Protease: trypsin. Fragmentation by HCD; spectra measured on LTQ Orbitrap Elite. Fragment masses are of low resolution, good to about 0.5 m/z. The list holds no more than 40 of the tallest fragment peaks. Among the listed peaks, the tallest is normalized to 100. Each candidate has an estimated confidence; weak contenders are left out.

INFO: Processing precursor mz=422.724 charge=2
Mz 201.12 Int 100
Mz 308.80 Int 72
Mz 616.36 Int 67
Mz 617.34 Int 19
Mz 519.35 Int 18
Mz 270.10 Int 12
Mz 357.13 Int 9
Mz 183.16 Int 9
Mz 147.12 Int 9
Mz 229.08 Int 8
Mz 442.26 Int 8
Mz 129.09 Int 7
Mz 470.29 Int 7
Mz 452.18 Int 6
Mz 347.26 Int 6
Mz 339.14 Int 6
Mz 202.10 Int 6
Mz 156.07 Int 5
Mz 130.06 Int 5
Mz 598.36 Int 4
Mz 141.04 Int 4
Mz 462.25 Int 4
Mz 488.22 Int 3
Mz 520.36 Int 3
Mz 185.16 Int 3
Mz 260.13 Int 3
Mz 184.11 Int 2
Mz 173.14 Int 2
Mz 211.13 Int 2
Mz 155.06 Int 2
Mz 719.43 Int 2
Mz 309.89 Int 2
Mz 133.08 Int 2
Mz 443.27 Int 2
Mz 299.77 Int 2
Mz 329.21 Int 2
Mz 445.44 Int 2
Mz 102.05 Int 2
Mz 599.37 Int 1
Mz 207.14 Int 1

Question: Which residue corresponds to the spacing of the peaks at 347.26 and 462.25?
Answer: Difference 114.99, in line with aspartate (D) (residue mass 115.03).

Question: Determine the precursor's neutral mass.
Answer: Result 843.433 Da; calc: (m/z − 1.00728) × 2.

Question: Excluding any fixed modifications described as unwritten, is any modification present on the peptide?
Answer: No reportable modification.

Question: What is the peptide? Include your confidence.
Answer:
1. DIPGDSLK	near certain, 99%

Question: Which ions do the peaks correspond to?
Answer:
129.09 → y1-H2O+
147.12 → y1+
201.12 → a2+
211.13 → b2-H2O+
229.08 → b2+
308.80 → y6++
347.26 → y3+
462.25 → y4+
470.29 → a5+
519.35 → y5+
520.36 → y5+ isotope
598.36 → y6-H2O+
616.36 → y6+
617.34 → y6+ isotope